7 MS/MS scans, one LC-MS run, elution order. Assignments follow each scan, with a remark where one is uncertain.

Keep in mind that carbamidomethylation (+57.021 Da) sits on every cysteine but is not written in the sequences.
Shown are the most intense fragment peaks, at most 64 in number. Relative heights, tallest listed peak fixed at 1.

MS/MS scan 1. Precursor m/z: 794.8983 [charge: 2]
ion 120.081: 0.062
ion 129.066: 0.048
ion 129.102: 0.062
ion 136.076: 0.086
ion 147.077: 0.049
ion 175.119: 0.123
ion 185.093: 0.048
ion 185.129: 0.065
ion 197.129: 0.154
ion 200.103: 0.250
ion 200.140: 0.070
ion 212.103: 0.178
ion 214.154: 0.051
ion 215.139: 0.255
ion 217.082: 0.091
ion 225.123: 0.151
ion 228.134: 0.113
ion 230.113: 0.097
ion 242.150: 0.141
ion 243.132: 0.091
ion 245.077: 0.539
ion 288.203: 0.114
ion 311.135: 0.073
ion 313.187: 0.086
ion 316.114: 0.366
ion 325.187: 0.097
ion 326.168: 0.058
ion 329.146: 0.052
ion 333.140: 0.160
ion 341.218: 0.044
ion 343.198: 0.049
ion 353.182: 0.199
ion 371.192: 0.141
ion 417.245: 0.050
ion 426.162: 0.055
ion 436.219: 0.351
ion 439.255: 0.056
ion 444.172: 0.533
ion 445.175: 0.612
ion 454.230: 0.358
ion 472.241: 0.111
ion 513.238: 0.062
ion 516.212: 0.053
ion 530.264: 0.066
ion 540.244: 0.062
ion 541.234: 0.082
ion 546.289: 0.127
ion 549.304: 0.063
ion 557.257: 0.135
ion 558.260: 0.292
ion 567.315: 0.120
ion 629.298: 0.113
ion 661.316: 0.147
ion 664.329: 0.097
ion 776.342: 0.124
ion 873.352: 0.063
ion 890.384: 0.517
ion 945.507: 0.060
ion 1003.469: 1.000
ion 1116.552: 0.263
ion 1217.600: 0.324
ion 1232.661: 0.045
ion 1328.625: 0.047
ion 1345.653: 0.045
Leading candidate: ELQTIINDDEELR isolated at M+1
Est. probability: 99%
Organism: Giardia intestinalis
Assignments:
* 175.119 = y1
* 288.203 = y2
* 417.245 = y3
* 546.289 = y4
* 661.316 = y5
* 776.342 = y6
* 890.384 = y7
* 1003.469 = y8
* 1116.552 = y9
* 1217.600 = y10
* 1345.653 = y11
* 243.132 = b2
* 371.192 = b3
* 472.241 = b4
* 873.352 = y7-NH3
* 1328.625 = y11-NH3
* 664.329 = y11-H2O^2
* 225.123 = b2-H2O
* 353.182 = b3-H2O
* 454.230 = b4-H2O
* 567.315 = b5-H2O
* 215.139 = a2
* 343.198 = a3
* 200.140 = internal-IN-CO
* 212.103 = internal-QT-H2O
* 214.154 = internal-LQ-CO
* 217.082 = internal-DE-CO
* 228.134 = internal-IN
* 230.113 = internal-QT
* 242.150 = internal-LQ
* 245.077 = internal-DE
* 341.218 = internal-IIN

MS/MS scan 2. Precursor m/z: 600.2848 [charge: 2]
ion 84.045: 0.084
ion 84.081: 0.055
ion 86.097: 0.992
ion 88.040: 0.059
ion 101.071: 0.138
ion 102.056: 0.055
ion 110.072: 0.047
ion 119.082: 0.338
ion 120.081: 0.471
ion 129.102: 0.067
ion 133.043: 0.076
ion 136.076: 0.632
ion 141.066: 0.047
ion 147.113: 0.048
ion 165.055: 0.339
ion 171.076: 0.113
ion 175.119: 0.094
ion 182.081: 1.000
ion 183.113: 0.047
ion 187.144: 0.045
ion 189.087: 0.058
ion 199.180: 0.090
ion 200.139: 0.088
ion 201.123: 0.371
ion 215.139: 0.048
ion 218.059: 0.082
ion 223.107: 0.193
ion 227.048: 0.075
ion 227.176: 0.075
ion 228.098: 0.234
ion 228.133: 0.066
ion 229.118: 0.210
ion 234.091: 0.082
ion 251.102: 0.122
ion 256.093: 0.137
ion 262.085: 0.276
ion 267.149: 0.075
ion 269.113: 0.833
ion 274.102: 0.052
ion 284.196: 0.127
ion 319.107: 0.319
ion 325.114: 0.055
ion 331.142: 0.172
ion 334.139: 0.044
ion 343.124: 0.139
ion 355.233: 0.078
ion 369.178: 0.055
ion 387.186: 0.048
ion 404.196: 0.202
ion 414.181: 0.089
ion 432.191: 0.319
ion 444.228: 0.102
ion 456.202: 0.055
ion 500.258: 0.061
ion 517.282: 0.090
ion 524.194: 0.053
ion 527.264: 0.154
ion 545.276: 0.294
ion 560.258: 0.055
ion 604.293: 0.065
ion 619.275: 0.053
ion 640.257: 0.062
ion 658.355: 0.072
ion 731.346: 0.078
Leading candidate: TCGLIIDGTSY
Est. probability: 99%
Error: +0.9 ppm
Organism: Giardia intestinalis
Assignments:
* 182.081 = y1
* 269.113 = y2
* 262.085 = b2
* 319.107 = b3
* 432.191 = b4
* 545.276 = b5
* 658.355 = b6
* 251.102 = y2-H2O
* 524.194 = y5-H2O
* 414.181 = b4-H2O
* 527.264 = b5-H2O
* 234.091 = a2
* 404.196 = a4
* 517.282 = a5
* 171.076 = internal-TS-H2O
* 189.087 = internal-TS
* 199.180 = internal-LI-CO
* 201.123 = internal-ID-CO
* 218.059 = internal-CG
* 227.176 = internal-LI
* 229.118 = internal-ID
* 256.093 = internal-DGT-H2O
* 274.102 = internal-DGT
* 284.196 = internal-GLI
* 331.142 = internal-CGL
* 387.186 = internal-IDGT
* 444.228 = internal-CGLI
* 86.097 = imm L/I
* 88.040 = imm D
* 133.043 = imm C(cam)
* 136.076 = imm Y

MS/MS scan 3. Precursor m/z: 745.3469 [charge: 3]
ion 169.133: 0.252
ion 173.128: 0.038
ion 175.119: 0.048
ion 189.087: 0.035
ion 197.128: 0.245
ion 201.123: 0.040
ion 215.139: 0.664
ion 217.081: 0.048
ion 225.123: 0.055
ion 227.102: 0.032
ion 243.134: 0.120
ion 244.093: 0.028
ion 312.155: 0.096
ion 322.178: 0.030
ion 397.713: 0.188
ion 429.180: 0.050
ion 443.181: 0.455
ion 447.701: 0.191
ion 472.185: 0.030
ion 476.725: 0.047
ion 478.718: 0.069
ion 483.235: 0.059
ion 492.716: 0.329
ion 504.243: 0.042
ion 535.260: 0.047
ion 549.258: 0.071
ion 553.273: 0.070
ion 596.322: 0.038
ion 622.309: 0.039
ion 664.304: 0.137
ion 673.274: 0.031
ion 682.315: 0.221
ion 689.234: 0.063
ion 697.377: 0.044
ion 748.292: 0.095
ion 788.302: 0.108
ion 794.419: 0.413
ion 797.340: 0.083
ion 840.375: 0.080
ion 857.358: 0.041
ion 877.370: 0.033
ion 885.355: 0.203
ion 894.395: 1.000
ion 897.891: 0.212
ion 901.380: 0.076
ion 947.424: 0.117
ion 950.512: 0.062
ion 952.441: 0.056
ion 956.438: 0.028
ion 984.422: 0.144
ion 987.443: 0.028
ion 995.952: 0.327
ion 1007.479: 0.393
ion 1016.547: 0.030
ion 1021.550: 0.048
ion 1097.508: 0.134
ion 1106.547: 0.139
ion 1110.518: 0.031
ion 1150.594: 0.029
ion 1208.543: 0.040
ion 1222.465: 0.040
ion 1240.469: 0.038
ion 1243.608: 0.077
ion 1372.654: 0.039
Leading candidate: ELPVDCFEHVLPDEYNTR isolated at M+1
Est. probability: 99%
Organism: Giardia intestinalis
Assignments:
* 175.119 = y1
* 553.273 = y4
* 682.315 = y5
* 797.340 = y6
* 894.395 = y7
* 447.701 = y7^2
* 1007.479 = y8
* 504.243 = y8^2
* 1106.547 = y9
* 1243.608 = y10
* 622.309 = y10^2
* 1372.654 = y11
* 840.375 = y13^2
* 897.891 = y14^2
* 947.424 = y15^2
* 995.952 = y16^2
* 243.134 = b2
* 535.260 = y4-H2O
* 664.304 = y5-H2O
* 877.370 = y7-NH3
* 987.443 = y16-NH3^2
* 225.123 = b2-H2O
* 322.178 = b3-H2O
* 1208.543 = b10-H2O
* 215.139 = a2
* 169.133 = internal-PV-CO
* 197.128 = internal-PV
* 312.155 = internal-PVD
* 472.185 = internal-PVDC
* 748.292 = internal-PVDCFE

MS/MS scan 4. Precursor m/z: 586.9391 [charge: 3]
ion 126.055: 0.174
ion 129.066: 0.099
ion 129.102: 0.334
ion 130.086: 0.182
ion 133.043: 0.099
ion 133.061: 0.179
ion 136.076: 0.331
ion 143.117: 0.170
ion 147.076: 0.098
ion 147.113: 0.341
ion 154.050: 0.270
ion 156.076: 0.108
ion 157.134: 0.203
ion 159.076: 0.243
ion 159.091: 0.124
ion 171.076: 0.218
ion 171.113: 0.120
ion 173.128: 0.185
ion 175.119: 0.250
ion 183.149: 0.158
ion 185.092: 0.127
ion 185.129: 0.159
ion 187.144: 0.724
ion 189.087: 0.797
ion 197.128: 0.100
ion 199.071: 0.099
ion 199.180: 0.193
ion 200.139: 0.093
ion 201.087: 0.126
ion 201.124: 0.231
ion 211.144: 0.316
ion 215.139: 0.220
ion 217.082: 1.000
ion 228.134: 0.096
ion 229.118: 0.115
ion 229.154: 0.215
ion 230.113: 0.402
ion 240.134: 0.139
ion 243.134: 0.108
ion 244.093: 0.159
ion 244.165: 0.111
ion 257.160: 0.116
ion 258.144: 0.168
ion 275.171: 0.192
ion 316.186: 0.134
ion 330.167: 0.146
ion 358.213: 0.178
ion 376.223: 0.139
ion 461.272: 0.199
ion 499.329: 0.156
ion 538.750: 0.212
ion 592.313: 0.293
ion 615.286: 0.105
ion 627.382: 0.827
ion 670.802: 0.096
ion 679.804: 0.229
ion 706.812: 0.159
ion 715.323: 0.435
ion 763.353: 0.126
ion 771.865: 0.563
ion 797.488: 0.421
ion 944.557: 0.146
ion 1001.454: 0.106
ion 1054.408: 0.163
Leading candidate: SELAEEVCNIMSVQK, carrying a sodium ion in place of a proton (+21.982 Da) at an undetermined site
Est. probability: 90%
Organism: Giardia intestinalis
Assignments:
* 147.113 = y1
* 275.171 = y2
* 461.272 = y4
* 592.313 = y5
* 615.286 = y10^2
* 679.804 = y11^2
* 715.323 = y12^2
* 771.865 = y13^2
* 217.082 = b2
* 330.167 = b3
* 1054.408 = b9
* 129.102 = y1-H2O
* 130.086 = y1-NH3
* 257.160 = y2-H2O
* 258.144 = y2-NH3
* 670.802 = y11-H2O^2
* 706.812 = y12-NH3^2
* 763.353 = y13-NH3^2
* 199.071 = b2-H2O
* 189.087 = a2
* 133.043 = imm C(cam)

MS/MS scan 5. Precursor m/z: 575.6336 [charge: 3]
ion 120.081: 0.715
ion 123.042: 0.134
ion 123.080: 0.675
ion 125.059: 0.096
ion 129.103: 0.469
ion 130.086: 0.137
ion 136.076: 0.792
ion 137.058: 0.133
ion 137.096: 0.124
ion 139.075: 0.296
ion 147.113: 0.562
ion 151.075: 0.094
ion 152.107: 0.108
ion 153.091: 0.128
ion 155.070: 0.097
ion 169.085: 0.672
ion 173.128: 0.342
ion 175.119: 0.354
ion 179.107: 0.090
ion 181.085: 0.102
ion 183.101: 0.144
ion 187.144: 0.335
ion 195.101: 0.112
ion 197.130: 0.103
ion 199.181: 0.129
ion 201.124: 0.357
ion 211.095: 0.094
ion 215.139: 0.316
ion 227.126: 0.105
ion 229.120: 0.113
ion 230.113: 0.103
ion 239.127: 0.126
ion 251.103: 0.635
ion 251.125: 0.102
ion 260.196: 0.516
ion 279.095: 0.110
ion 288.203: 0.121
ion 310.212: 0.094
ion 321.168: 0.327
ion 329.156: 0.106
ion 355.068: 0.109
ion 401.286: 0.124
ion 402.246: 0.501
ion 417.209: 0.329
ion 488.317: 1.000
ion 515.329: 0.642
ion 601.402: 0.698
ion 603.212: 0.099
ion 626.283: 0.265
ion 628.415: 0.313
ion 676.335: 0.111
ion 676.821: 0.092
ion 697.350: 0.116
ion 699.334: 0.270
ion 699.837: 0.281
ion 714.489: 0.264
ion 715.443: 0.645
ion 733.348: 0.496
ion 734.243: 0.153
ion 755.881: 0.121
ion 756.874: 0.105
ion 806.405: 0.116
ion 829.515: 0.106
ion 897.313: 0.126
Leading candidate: DYQTQTGTDLLSLLR isolated at M+1
Est. probability: 99%
Organism: Giardia intestinalis
Assignments:
* 175.119 = y1
* 288.203 = y2
* 401.286 = y3
* 488.317 = y4
* 601.402 = y5
* 714.489 = y6
* 829.515 = y7
* 279.095 = b2
* 251.103 = a2
* 136.076 = imm Y

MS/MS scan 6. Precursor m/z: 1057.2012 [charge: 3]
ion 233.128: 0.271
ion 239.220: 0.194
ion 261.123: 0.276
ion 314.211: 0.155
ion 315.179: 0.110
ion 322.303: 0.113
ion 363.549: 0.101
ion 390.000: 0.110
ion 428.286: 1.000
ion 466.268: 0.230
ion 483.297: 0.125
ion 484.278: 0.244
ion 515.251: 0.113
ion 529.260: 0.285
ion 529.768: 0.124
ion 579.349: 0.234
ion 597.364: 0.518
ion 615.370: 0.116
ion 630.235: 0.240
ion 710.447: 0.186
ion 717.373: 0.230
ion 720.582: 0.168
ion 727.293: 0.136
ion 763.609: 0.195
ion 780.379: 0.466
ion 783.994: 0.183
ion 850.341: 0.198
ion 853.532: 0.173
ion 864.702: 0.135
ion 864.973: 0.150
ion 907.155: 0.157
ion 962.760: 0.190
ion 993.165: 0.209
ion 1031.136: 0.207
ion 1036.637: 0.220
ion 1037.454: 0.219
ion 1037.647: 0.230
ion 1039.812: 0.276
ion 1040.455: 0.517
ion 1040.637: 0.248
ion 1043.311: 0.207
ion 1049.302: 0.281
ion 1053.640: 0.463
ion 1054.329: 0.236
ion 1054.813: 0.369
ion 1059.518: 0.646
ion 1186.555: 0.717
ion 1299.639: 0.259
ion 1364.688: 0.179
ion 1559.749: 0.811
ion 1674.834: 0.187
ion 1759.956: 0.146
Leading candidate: SLLSTLLSSESYTINPYLEPENSSDPLAK isolated at M+1
Est. probability: 70%
Runners-up: SLLSTLLSSESYTIDPYLEPENSSDPLAK (prob. 20%)
The evidence is split between these peptides.
Assignments (first sequence):
* 428.286 = y4
* 717.373 = y7
* 529.260 = y10^2
* 1186.555 = y11
* 1299.639 = y12
* 1559.749 = y14
* 780.379 = y14^2
* 615.370 = b6
* 484.278 = b5-H2O
* 597.364 = b6-H2O
* 710.447 = b7-H2O
* 1364.688 = b13-H2O
* 630.235 = internal-PENSSD

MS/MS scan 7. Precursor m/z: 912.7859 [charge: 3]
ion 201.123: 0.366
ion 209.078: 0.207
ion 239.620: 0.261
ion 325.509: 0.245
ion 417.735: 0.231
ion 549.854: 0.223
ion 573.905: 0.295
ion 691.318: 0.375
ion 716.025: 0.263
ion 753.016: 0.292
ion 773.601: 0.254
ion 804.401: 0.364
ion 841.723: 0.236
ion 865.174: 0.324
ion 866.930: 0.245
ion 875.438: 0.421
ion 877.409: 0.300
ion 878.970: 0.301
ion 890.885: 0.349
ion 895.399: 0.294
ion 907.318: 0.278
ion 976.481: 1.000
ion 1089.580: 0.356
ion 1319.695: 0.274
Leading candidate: TVSESLDAANDSILTEITALCNELR isolated at M+1
Est. probability: 90%
Organism: Giardia intestinalis
Assignments:
* 691.318 = y5
* 804.401 = y6
* 875.438 = y7
* 976.481 = y8
* 201.123 = b2

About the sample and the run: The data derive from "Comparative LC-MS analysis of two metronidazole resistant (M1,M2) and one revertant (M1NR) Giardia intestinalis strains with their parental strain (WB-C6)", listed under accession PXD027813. Biological source: Giardia lamblia ATCC 50803. Sample details: material: trophozoite cells; medium: TYI-S-33; strain: WB-C6; genotype: parental, metronidazole sensitive. Proteins were digested with trypsin. Fragmentation: HCD; instrument: Q Exactive Plus.